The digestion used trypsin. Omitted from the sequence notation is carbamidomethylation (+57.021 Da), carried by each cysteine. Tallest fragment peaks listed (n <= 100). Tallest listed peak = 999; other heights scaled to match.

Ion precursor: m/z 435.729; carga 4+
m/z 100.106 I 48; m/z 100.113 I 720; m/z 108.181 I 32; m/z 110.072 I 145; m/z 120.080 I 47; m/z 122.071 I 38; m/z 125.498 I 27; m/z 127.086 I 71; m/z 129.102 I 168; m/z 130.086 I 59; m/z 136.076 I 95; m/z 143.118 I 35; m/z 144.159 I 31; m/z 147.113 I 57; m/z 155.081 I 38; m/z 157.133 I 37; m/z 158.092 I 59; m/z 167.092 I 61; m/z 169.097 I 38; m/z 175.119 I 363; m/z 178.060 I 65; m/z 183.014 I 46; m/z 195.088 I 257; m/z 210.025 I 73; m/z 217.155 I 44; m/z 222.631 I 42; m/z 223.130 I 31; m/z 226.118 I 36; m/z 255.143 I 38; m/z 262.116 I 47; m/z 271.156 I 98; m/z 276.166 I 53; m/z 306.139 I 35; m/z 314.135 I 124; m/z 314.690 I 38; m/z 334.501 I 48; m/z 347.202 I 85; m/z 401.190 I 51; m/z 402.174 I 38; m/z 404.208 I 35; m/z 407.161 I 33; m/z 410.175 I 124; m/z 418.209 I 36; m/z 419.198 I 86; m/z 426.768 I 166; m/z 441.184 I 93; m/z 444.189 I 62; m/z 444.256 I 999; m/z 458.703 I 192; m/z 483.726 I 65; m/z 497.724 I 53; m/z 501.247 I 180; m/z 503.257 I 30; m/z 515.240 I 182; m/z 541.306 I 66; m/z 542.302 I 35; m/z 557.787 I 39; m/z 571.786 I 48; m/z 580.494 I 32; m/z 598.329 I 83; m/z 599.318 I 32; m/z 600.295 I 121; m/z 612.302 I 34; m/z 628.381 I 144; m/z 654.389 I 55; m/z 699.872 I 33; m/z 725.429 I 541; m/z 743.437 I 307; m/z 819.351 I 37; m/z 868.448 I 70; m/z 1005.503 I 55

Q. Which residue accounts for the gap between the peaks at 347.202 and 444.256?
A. The distance between the peaks is 97.054, which fits the residue mass of proline (P), 97.053.

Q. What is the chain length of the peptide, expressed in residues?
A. Residues: 16.

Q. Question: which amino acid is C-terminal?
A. Arginine (R).

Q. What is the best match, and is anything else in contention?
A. GHHSDREPLLGPPATR (99%)

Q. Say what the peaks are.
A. 110.07 imm. H, 127.09 int. GP-CO, 155.08 int. GP, 158.09 y1-NH3, 167.09 a2, 169.10 int. PA, 175.12 y1, 195.09 b2, 222.63 y4^2, 271.16 y5^2, 276.17 y2, 306.14 b8^3, 314.14 b3-H2O, 347.20 y3, 410.18 b7^2, 444.26 y4, 458.70 b8^2, 515.24 b9^2, 541.31 y5, 571.79 b10^2, 598.33 y6, 600.30 b11^2, 819.35 b7

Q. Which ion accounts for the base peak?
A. The m/z 444.256 peak is y4, meaning the last 4 residues (PATR), charge 1+.

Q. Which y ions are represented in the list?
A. y1, y2, y3, y4, y5 and y6.

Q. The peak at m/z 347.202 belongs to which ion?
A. The peak at m/z 347.202 comes from y3, that is, the last 3 residues (ATR), charge 1+.

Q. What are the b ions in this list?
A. b2, b7, b8, b9, b10 and b11.